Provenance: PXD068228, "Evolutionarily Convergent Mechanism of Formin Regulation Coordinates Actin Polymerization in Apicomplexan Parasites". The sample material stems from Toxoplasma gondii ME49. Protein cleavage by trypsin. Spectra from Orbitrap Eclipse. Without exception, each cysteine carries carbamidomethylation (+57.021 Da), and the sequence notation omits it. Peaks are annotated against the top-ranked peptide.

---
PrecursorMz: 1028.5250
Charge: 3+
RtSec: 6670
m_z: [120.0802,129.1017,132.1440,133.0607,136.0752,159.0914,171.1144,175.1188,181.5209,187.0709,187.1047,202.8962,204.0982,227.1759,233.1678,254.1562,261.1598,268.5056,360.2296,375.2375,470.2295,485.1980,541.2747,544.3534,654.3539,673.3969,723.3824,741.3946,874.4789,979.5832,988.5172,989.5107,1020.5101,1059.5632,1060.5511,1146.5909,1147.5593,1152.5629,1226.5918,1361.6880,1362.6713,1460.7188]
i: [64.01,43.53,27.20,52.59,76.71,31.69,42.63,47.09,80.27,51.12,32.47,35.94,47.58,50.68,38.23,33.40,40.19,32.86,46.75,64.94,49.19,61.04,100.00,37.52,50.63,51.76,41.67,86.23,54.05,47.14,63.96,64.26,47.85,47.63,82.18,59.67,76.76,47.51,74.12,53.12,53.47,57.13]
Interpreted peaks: 375.24 y3, 120.08 imm(F), 988.52 y9, 1146.59 y11, 874.48 y8, 1362.67 y27++, 1361.69 y14, 673.40 y6, 1059.56 y10, 175.12 y1, 360.23 b3, 261.16 b2, 233.17 a2, 544.35 b5
Match: LFVALVQEQQASSSSFGSASANSNANLSIR - highly likely
Elemental formula: C131H211N39O47
Calculated monoisotopic mass: 3082.5320 Da
Precursor mass error: +6.9 ppm
Intensity explained: 32%
Backbone bonds with an ion: 11 of 29
Source protein: Eukaryotic initiation factor-3 subunit 10, putative (TGME49_201680, S8GP08)
Taxon: Toxoplasma gondii